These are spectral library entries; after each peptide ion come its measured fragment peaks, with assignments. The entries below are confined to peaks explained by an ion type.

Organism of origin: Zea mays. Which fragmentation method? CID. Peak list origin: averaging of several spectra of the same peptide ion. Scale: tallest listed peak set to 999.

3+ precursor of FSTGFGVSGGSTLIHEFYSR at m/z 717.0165
512.24 / 112 <a5>
540.24 / 133 <b5>
572.27 / 94 <y4>
668.33 / 124 <a7>
683.83 / 307 <y12(2+)>
696.33 / 105 <b7>
701.32 / 201 <y5>
711.34 / 138 <prec-NH3(3+)>
727.35 / 763 <y13(2+)>
776.88 / 263 <y14(2+)>
805.39 / 999 <y15(2+)>
838.38 / 299 <y6>
878.92 / 261 <y16(2+)>
907.44 / 259 <y17(2+)>
907.93 / 321 <y17(2+) 13C>
957.96 / 232 <y18(2+)>
1001.48 / 190 <y19(2+)>
Match confidence: 99%

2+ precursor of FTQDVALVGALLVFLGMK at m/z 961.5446
278.14 / 74 <y2>
343.16 / 150 <internal QDV>
377.18 / 112 <b3>
399.22 / 120 <internal DVAL>
417.24 / 105 <internal VFLG>
474.20 / 92 <b4-H2O>
492.20 / 713 <b4>
563.28 / 190 <a5>
573.26 / 110 <b5-H2O>
591.27 / 523 <b5>
595.33 / 257 <y5>
634.31 / 82 <a6>
662.30 / 382 <b6>
694.39 / 75 <y6>
757.38 / 228 <b7-H2O>
775.39 / 524 <b7>
807.47 / 334 <y7>
856.45 / 91 <b8-H2O>
857.42 / 104 <b8-NH3>
874.46 / 664 <b8>
920.56 / 192 <y8>
931.48 / 149 <b9>
991.59 / 147 <y9>
992.59 / 164 <y9 13C>
1002.51 / 84 <b10>
1048.61 / 999 <y10>
1115.57 / 97 <b11>
1116.60 / 72 <b11 13C>
1147.68 / 766 <y11>
1260.75 / 300 <y12>
1331.81 / 76 <y13>
Match confidence: 99%